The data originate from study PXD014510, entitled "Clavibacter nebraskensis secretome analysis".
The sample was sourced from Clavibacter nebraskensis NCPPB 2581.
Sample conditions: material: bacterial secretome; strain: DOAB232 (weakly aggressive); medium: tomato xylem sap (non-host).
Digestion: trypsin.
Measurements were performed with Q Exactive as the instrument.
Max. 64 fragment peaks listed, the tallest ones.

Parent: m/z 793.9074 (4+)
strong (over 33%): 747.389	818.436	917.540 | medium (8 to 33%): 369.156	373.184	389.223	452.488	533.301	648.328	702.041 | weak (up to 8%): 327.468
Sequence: HVQDPATLSSTGYLALQAITDATAVDASTVR [0.60]
Observed mass: 3171.600 Da
Marked peaks:
y5 533.30
y6 648.33
y7 747.39
y8 818.44